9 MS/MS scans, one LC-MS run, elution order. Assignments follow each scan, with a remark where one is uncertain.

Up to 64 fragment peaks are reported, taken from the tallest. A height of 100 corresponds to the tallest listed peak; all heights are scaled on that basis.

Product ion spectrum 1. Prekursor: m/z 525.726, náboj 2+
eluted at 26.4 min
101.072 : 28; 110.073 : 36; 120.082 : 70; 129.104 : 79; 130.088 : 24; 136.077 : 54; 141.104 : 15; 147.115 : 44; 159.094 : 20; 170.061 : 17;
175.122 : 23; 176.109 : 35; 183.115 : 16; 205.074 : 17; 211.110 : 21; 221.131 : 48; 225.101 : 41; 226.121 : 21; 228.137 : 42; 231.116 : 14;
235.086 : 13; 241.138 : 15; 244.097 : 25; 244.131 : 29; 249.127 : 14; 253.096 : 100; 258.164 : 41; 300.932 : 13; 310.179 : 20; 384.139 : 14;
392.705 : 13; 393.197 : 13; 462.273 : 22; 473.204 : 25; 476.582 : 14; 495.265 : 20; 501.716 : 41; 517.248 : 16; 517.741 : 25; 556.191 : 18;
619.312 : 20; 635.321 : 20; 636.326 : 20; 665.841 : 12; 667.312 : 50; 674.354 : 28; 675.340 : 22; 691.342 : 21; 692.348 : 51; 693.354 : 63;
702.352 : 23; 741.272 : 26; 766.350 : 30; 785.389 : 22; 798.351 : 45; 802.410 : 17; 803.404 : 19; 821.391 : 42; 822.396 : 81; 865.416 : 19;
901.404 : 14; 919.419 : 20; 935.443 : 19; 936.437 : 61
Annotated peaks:
253.096: b2
129.104: y1-H2O
136.077: Imm-Y
667.312: y6
798.351: y7
147.115: y1
225.101: a2
110.073: Imm-H
741.272: b7
244.097: GDA internal
130.088: y1-NH3
310.179: y2
495.265: y4
556.191: b5
384.139: b3
235.086: b2-H2O
Best hit: S(fo)HMGDANYK
Certainty: low
Also possible: (fo)-SHMGDANYK, low
The peaks do not settle the modification site.

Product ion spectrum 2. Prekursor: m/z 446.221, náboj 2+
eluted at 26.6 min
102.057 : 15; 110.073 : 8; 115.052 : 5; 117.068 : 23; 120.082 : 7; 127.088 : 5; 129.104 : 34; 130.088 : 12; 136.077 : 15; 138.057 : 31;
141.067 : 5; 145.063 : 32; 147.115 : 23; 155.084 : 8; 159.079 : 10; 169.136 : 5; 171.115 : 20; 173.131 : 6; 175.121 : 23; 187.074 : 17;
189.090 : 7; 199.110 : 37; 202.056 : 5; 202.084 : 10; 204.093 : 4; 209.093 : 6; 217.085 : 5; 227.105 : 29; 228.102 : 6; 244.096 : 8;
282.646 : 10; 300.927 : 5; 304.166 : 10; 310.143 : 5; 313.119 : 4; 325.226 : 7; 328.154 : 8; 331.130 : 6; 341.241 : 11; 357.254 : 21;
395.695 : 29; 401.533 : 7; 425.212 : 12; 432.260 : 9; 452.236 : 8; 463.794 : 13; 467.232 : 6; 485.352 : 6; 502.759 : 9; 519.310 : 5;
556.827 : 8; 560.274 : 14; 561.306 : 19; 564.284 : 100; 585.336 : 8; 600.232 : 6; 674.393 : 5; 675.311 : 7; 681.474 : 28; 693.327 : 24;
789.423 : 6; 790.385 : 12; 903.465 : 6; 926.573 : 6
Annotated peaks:
564.284: y4
199.110: b2
395.695: y6 2+
693.327: y5
175.121: y1
171.115: a2
102.057: Imm-E
136.077: Imm-Y
425.212: b4
790.385: y6
304.166: y2
282.646: y4 2+
328.154: b3
675.311: y5-H2O
467.232: y3
310.143: b3-H2O
Best hit: TPEPYER
Certainty: high
Also possible: nothing close
Chemical formula: C39H58N10O14

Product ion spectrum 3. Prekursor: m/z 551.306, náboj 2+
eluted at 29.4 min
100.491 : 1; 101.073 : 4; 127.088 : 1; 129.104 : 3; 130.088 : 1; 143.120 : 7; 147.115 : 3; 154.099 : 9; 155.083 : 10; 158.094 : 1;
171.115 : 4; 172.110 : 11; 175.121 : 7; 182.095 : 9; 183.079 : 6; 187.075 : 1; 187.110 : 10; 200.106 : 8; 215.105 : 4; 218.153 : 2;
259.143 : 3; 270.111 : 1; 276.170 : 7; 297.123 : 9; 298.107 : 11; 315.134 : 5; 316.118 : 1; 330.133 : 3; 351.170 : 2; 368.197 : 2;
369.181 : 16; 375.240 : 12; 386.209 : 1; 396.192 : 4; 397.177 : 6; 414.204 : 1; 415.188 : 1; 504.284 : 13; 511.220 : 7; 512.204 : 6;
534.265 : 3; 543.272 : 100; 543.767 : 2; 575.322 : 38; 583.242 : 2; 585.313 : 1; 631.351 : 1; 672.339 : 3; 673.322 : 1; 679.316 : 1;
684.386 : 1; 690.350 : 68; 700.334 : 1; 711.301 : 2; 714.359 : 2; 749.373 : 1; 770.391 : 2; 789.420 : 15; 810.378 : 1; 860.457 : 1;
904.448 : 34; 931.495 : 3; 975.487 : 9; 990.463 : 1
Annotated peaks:
504.284: y4
375.240: y3
175.121: y1
101.073: a1
860.457: y7
158.094: y1-NH3
Best hit: QINIEESIR
Certainty: very low
Also possible: nothing close

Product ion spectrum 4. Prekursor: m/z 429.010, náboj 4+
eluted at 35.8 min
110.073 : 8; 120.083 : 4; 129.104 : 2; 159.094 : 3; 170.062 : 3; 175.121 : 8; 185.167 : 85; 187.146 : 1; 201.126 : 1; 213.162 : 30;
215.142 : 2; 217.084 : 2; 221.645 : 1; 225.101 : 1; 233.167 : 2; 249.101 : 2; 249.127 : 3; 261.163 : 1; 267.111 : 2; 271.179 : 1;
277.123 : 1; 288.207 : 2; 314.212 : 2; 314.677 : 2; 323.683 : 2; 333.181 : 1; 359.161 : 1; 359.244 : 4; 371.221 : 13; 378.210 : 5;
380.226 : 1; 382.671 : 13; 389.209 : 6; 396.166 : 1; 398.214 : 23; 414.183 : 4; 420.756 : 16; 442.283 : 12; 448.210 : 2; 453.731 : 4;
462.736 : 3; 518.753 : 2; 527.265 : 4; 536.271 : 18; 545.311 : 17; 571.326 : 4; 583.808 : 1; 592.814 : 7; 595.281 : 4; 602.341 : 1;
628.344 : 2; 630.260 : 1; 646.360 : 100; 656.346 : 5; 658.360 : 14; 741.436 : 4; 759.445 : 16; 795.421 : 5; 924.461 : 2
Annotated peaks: nothing assigned
Best hit: unassigned

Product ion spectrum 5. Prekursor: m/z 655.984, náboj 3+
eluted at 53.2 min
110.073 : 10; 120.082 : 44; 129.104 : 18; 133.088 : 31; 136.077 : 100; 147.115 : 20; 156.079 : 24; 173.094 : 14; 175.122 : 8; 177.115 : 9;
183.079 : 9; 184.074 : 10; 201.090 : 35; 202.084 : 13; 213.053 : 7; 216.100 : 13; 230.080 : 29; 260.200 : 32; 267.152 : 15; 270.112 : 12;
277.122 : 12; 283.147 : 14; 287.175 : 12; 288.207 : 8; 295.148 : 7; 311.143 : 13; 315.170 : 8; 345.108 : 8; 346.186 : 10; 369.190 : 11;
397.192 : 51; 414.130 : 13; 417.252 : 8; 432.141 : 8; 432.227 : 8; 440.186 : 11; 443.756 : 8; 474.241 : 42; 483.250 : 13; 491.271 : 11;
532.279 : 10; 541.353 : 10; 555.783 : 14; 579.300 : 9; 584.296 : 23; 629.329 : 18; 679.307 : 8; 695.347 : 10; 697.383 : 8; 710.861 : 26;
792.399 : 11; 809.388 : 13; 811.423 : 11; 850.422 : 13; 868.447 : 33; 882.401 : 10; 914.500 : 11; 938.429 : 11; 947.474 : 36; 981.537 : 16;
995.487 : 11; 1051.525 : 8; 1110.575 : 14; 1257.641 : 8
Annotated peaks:
136.077: Imm-Y
120.082: Imm-F
868.447: y8
230.080: b2
710.861: y12 2+
584.296: y5
629.329: y11 2+
981.537: y9
283.147: YF-CO internal
1110.575: y10
414.130: b4-H2O
202.084: a2
311.143: YF internal
483.250: y4
277.122: FE internal
440.186: YFE internal
491.271: y9 2+
811.423: y7
346.186: y3
110.073: Imm-H
432.141: b4
175.122: y1
1257.641: y11
345.108: b3
697.383: y6
213.053: b2-NH3
Best hit: NDDSIYFELGNITHNGR selected as M+1
Certainty: high
Also possible: nothing close
Chemical formula: C84H125N25O30

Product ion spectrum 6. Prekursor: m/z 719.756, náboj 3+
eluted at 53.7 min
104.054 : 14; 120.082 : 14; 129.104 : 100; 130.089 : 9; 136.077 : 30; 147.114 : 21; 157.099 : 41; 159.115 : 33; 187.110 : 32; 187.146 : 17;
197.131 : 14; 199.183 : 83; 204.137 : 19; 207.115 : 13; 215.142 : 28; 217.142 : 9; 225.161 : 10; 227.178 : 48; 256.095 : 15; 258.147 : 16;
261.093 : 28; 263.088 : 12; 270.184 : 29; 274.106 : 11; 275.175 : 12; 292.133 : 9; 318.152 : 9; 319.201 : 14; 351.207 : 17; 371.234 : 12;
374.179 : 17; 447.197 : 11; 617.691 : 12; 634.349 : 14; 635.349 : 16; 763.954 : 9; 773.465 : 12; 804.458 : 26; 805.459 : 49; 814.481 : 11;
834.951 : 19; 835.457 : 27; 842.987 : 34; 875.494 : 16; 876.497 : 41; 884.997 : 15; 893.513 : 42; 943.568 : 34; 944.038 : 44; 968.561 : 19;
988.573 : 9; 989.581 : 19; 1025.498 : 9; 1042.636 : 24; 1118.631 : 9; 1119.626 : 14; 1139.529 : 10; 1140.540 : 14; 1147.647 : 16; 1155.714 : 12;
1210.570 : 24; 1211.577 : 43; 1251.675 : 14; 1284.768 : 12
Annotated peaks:
129.104: a2
944.038: y17 2+
893.513: y16 2+
157.099: b2
943.568: y8
842.987: y15 2+
270.184: b3
1042.636: y9
147.114: y1
258.147: y2-NH3
884.997: b17 2+
371.234: b4
275.175: y2
1284.768: y11
1155.714: y10
773.465: y6
814.481: y14 2+
130.089: y1-NH3
763.954: y13 2+
Best hit: GVLTTGTEIEIVGLKEQIQK selected as M+1
Certainty: high
Also possible: nothing close
Chemical formula: C95H166N24O32

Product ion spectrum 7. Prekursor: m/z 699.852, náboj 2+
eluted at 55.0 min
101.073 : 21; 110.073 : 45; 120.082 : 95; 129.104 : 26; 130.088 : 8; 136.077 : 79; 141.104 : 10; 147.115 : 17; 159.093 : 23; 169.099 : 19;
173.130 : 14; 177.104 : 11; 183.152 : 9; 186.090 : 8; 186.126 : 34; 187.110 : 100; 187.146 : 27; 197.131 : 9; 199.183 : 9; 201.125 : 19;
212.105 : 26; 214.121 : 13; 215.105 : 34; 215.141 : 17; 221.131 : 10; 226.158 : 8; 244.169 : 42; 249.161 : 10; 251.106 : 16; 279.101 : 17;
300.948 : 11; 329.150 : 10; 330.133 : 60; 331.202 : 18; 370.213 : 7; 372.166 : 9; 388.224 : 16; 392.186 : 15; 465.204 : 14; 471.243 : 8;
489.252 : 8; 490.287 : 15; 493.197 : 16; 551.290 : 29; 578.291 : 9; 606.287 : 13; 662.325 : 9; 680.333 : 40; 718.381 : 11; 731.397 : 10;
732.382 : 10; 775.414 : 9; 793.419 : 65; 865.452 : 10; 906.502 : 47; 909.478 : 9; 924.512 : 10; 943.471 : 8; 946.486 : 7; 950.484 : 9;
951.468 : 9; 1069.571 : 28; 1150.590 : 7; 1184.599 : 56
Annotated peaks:
187.110: a2
136.077: Imm-Y
793.419: y7
330.133: b3
1184.599: y10
906.502: y8
244.169: y2
680.333: y6
215.105: b2
551.290: y5
1069.571: y9
129.104: y1-H2O
331.202: y3
147.115: y1
279.101: DY internal
388.224: y4
493.197: b4
251.106: DY-CO internal
392.186: DYL internal
465.204: a4
606.287: b5
775.414: y7-H2O
662.325: y6-H2O
578.291: a5
130.088: y1-NH3
226.158: y2-H2O
370.213: y4-H2O
Best hit: N(deam)VDYLIEYGSPK
Certainty: high
Also possible: nothing close
Chemical formula: C64H95N13O22 | Protein: Universal stress protein (KII88_08655, A0AB35G1F1)

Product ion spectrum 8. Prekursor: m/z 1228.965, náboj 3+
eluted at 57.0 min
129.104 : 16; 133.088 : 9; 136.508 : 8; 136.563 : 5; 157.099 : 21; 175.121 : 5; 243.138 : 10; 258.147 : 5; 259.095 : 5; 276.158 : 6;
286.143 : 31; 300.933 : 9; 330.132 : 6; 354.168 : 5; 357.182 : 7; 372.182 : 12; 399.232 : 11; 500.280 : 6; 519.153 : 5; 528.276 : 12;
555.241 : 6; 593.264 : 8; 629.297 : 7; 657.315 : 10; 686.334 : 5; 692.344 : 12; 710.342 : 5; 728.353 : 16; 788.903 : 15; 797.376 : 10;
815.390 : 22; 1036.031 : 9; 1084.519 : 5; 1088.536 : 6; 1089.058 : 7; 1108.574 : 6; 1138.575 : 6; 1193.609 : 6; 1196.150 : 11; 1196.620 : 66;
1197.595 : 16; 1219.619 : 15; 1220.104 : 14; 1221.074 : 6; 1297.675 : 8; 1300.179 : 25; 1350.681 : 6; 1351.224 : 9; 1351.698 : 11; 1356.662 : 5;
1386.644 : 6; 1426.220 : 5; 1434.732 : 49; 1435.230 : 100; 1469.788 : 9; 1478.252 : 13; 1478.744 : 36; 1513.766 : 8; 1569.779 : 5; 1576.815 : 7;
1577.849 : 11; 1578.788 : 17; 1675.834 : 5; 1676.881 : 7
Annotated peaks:
1435.230: y27 2+ 13C
1434.732: y27 2+
1478.744: y28 2+ 13C
286.143: b3
1300.179: y24 2+
815.390: b8
157.099: b2
728.353: b7
129.104: a2
788.903: y14 2+
1478.252: y28 2+
372.182: ELE internal
528.276: b5
692.344: y6
399.232: b4
1351.698: y12
657.315: b6
797.376: b8-H2O
593.264: y5
1513.766: y29 2+
357.182: SPAT internal
1576.815: y14
1088.536: y20 2+
330.132: EEA internal
1350.681: y25 2+
276.158: y2
1108.574: y9
1193.609: y22-NH3 2+
354.168: ELE-H2O internal
1426.220: y27-NH3 2+
1675.834: y15
1084.519: b11
1569.779: y30-NH3 2+
258.147: a3
710.342: b7-H2O
Best hit: GVELEEASPATPVQVTGLNDVPQAGDRFIVMADEK selected as M+2
Certainty: fairly high
Also possible: nothing close
Chemical formula: C159H256N42O56S

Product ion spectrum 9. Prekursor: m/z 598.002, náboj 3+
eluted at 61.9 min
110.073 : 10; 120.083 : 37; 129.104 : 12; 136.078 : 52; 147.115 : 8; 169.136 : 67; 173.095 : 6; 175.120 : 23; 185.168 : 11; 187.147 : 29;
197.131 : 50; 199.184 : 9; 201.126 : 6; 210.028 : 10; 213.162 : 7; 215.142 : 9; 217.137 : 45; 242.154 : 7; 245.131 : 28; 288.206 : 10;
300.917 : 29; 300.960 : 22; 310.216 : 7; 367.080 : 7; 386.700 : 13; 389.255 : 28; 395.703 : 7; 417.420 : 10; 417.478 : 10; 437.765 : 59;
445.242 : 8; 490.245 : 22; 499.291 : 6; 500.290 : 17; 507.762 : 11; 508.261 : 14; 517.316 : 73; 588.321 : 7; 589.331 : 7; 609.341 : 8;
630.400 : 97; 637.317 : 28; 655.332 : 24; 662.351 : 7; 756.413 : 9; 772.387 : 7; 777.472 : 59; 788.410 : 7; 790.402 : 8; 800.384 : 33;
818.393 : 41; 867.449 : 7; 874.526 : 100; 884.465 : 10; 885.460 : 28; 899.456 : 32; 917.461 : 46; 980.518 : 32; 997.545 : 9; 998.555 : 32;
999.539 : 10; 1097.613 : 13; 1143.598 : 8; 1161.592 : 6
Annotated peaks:
874.526: y7
630.400: y5
517.316: y4
169.136: VP-CO internal
777.472: y6
437.765: y7 2+
136.078: Imm-Y
197.131: VP internal
917.461: b8
217.137: PF-CO internal
818.393: b7
120.083: Imm-F
800.384: b7-H2O
899.456: b8-H2O
187.147: TI-CO internal
389.255: y3
245.131: PF internal
637.317: b6-H2O
655.332: b6
175.120: y1
490.245: b5-H2O
500.290: y4-NH3
508.261: b5
507.762: b9 2+
288.206: y2
110.073: Imm-H
215.142: TI internal
790.402: a7
242.154: LQ internal
173.095: a2
1161.592: b10
Best hit: EAGLHFYVPFLQTIR selected as M+1
Certainty: high
Also possible: nothing close
Chemical formula: C86H127N21O21 | Protein: SPFH domain-containing protein (KIJ07_06450, A0ABS7V524)

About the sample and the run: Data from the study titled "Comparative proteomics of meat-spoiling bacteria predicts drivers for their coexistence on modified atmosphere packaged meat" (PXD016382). Conditions of this sample: material: bacterial cells; medium: meat simulation medium; time: exponential growth phase. The proteins had been digested by trypsin. Data were collected with HCD fragmentation on Q Exactive HF-X.